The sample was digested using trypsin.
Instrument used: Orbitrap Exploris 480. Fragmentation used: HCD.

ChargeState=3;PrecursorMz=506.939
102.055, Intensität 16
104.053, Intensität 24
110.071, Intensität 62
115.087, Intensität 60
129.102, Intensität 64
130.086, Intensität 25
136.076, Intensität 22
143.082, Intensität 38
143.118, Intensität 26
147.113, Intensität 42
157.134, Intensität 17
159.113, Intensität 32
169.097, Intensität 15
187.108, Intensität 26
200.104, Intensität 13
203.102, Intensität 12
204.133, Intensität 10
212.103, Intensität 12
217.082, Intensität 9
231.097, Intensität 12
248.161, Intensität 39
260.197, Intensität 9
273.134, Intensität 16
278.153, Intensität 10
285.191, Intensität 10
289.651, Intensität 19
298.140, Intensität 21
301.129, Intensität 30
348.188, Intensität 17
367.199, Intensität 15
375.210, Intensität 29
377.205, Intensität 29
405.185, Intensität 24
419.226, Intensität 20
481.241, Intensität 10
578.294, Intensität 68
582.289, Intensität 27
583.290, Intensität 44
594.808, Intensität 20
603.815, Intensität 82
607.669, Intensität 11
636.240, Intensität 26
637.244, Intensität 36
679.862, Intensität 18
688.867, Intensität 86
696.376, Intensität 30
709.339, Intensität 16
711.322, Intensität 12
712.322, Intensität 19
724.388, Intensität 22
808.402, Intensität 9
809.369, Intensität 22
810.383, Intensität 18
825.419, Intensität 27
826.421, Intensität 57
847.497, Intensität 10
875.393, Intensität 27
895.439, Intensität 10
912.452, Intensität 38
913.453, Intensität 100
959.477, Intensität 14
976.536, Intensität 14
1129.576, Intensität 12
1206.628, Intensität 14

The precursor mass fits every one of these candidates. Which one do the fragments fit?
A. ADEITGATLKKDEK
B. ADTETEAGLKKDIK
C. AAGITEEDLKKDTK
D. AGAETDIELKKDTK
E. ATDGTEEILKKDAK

C, i.e. AAGITEEDLKKDTK.

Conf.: almost certain, 99%
Annotated peaks:
  147.11 y1
  248.16 y2
  847.50 y7
  976.54 y8
  1206.63 y10
  603.82 y10++
  688.87 y12++
  724.39 y13++
  143.08 b2
  200.10 b3
  129.10 y1-H2O
  130.09 y1-NH3
  594.81 y10-H2O++
  679.86 y12-H2O++
  115.09 a2
  102.06 immonium E